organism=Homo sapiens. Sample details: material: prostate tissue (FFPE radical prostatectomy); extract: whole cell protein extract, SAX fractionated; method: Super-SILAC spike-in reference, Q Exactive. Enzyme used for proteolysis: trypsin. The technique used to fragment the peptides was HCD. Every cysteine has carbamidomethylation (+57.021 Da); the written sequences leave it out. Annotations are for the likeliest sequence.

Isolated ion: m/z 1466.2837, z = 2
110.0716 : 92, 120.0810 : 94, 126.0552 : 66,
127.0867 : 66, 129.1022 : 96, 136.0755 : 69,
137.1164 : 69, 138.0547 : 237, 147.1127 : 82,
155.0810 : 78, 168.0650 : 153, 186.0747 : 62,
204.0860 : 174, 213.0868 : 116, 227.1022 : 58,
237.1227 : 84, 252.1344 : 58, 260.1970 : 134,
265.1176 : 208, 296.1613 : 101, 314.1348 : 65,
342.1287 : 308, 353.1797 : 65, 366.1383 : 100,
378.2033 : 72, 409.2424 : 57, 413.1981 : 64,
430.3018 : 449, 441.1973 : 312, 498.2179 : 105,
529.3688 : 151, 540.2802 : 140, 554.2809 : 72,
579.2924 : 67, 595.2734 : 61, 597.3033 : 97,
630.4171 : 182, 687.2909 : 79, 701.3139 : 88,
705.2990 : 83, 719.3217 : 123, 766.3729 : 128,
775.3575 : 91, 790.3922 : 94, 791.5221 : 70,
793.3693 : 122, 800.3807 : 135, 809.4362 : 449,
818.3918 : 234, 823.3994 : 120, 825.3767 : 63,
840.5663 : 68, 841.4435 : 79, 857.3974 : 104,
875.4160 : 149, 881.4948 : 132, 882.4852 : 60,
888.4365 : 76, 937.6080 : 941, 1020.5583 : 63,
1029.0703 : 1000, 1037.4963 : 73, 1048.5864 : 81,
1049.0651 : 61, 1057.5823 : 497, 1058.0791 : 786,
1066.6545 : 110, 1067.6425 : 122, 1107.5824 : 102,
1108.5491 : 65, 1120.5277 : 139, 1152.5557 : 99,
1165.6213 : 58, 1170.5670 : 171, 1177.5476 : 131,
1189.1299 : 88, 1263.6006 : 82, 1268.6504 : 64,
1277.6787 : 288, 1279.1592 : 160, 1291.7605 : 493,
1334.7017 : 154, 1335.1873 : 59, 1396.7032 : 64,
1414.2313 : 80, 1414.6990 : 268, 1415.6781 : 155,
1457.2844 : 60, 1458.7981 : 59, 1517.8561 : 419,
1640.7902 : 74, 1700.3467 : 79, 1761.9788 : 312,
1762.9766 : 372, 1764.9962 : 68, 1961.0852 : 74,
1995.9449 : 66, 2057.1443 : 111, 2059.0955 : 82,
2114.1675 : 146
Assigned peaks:
120.08 → F immonium
127.09 → GP-28 internal
129.10 → y1-18
136.08 → Y immonium
147.11 → y1
155.08 → GP internal
213.09 → PD internal
227.10 → PE internal
237.12 → a2
252.13 → GPP internal
260.20 → y2
265.12 → b2
296.16 → PPT internal
342.13 → PDE internal
353.18 → GPPT internal
378.20 → b3
409.24 → PPLT internal
430.30 → y4
441.20 → PDEV internal
498.22 → PDEVG internal
529.37 → y5
540.28 → PPTPF internal
595.27 → PDEVGP internal
630.42 → y6
701.31 → b6-18
719.32 → b6
800.38 → b7-18
818.39 → b7
840.57 → y8
857.40 → b8-18
875.42 → b8
881.49 → y17^2+
937.61 → y9
1020.56 → y20-17^2+
1029.07 → y20^2+
1048.59 → y21-18^2+
1049.07 → y21-17^2+
1057.58 → y21^2+
1058.08 → y21^2+ isotope
1066.65 → y10
1152.56 → b11-18
1170.57 → b11
1277.68 → y25^2+
1291.76 → y13
1414.70 → b13
1457.28 → p-18^2+
1517.86 → y15
1640.79 → b15
1761.98 → y17
1762.98 → y17 isotope
2057.14 → y20
2114.17 → y21
Top candidate: TYLPDEVGPPTPFPEPGAEPPLTVGLLK
P(correct): 0.99
Modified residues: none
Error: +7.2 ppm
Explained intensity: 68%
Cleavages seen: 16 of 27
Source protein: BLOC-2 complex member HPS6 (HPS6, Q86YV9)
Location: 710-737
Measured neutral mass: 2930.553 Da
Stretches of unproven order: T1-Y2, P4-E6, P9-T11, P12-F13, P14-E15, P16-A18, P21-L22, G25-L26